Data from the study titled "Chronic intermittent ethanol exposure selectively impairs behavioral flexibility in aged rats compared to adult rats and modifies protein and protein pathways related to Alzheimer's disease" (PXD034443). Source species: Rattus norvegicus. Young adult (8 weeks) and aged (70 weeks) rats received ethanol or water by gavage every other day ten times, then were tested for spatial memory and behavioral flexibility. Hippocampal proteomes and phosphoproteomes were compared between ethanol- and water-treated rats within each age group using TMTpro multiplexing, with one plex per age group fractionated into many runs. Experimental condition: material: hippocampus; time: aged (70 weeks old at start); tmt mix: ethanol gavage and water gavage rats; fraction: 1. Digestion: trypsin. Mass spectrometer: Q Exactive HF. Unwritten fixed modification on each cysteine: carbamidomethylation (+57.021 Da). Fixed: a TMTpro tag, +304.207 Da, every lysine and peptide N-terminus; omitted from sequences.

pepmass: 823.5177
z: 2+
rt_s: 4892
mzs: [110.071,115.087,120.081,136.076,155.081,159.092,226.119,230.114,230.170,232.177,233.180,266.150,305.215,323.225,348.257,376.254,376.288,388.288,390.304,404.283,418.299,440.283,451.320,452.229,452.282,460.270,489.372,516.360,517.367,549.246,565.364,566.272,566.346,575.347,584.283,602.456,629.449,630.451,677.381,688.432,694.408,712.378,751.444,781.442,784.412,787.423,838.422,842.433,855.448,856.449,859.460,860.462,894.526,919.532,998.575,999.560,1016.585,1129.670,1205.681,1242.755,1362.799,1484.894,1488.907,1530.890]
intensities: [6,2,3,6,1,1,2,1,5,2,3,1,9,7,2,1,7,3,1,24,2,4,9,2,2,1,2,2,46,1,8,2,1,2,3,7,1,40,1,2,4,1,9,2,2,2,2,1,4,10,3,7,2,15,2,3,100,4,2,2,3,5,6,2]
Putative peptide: VLIPPAWNK
Chance of being right: 99%
Competing matches: none in contention
Modifications: only the fixed ones
Monoisotopic mass: 1645.0212 Da
Peak labels: 159.092 immonium W; 266.150 internal-PPA; 305.215 whole tag; 376.288 a1; 404.283 b1; 451.320 y1; 452.229 internal-PPAW; 460.270 y5(2+); 489.372 a2; 517.367 b2; 565.364 y2; 566.272 internal-PPAWN; 602.456 a3; 630.451 b3; 751.444 y3; 919.532 y5; 999.560 y6-17; 1016.585 y6; 1129.670 y7; 1242.755 y8